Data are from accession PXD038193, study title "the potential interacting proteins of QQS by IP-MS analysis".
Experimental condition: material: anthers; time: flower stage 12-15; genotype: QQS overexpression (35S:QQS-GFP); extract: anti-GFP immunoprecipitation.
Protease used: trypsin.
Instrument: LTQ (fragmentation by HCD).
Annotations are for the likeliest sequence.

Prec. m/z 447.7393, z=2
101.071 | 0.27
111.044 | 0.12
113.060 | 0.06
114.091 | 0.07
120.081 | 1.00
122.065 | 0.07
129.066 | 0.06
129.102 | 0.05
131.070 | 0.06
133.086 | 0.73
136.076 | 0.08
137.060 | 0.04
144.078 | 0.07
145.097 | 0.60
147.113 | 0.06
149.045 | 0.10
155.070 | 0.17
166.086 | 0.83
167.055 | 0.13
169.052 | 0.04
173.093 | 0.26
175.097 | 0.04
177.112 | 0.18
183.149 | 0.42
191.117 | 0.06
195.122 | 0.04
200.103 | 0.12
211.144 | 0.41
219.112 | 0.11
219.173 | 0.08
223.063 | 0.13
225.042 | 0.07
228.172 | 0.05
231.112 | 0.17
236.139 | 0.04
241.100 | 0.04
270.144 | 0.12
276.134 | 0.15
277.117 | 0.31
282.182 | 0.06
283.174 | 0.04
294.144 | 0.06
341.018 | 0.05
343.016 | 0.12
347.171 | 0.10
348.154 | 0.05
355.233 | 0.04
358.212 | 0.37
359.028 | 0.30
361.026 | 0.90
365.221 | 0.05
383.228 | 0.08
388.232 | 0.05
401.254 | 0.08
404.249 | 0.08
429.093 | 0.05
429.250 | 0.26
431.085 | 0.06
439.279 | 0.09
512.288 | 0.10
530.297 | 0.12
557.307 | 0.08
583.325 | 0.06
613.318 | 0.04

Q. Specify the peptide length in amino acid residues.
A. It contains 8 residues.

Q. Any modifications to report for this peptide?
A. No.

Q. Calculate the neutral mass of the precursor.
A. The m/z less the proton mass (1.00728), all multiplied by 2, is 893.464 Da.

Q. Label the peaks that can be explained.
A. 101.071 -> Imm-Q | 120.081 -> Imm-F | 145.097 -> a(2) | 166.086 -> y(1) | 173.093 -> b(2) | 270.144 -> b(3) | 276.134 -> y(2)-H2O | 277.117 -> y(2)-NH3 | 282.182 -> int API | 294.144 -> y(2) | 347.171 -> y(3)-H2O | 348.154 -> y(3)-NH3 | 355.233 -> a(4) | 358.212 -> int PIF | 365.221 -> b(4)-H2O | 383.228 -> b(4) | 429.250 -> int APIF | 512.288 -> b(5)-H2O | 530.297 -> b(5) | 557.307 -> int PIFAQ | 583.325 -> b(6)-H2O

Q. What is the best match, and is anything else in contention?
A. TAPIFAQF
Match confidence: confident, 99%